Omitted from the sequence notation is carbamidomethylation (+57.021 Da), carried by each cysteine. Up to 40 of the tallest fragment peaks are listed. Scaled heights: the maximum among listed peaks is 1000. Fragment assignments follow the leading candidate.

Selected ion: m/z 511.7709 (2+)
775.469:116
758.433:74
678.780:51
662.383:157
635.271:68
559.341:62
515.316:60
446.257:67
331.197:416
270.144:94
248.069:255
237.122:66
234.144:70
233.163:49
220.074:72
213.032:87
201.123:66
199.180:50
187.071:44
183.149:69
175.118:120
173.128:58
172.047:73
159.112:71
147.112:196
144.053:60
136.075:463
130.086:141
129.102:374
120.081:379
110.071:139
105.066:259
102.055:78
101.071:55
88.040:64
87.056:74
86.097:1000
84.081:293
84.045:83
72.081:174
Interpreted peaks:
imm K-NH3 84.081
imm L/I 86.097
imm F 120.081
y1-H2O 129.102
y1-NH3 130.086
y1 147.112
a2 220.074
y2 234.144
b2 248.069
y3 331.197
y5 515.316
y6 662.383
y7 775.469
Putative IDs: {"SCLFALPSK": 0.99}
Chemical formula: C46H75N11O13S
Calculated monoisotopic mass: 1021.5267 Da
Precursor mass error: +0.6 ppm
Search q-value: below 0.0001
Protein: Uncharacterized protein (A0A7M7GF32)
Position in protein: 74-82
Neutral mass: 1021.527 Da
Order not fixed by the main ion series: S1-C2, A5-L6

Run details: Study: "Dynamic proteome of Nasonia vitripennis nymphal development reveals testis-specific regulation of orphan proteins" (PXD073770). The material is from Nasonia vitripennis. Proteins were digested with trypsin. Spectra from Q Exactive HF.